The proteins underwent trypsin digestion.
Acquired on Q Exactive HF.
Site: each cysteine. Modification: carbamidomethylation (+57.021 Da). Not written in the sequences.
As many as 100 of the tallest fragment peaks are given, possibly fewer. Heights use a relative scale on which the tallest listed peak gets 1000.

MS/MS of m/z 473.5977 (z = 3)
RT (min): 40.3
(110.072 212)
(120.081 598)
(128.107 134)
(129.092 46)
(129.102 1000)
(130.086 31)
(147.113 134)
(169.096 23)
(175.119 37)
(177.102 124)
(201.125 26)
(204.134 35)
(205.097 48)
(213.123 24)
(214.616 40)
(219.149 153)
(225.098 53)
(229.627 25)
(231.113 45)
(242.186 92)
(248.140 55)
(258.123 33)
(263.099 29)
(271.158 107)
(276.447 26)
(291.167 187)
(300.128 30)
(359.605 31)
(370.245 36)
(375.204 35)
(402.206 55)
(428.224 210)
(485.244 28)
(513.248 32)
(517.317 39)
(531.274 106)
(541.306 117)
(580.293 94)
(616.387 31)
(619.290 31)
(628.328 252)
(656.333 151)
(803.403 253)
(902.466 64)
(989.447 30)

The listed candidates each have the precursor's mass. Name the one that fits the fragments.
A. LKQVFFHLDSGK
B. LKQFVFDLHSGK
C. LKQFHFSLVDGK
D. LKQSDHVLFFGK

Candidate B, LKQFVFDLHSGK. Matching b and y ions: 9 for A, 15 for B, 6 for C and 4 for D.

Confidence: 0.99
Fragment ions: 147.11 = y1 +K | 204.13 = y2 +G | 291.17 = y3 +S | 428.22 = y4 +H | 214.62 = y4 2+ | 541.31 = y5 +L | 271.16 = y5 2+ | 656.33 = y6 +D | 803.40 = y7 +F | 402.21 = y7 2+ | 902.47 = y8 +V | 242.19 = b2 +LK | 370.25 = b3 +Q | 517.32 = b4 +F | 616.39 = b5 +V | 129.10 = y1-H2O | 130.09 = y1-NH3 | 580.29 = y10-H2O 2+ | 628.33 = b11-NH3 2+ | 225.10 = internal HS | 375.20 = internal QFV | 513.25 = internal FDLH | 110.07 = imm. H | 120.08 = imm. F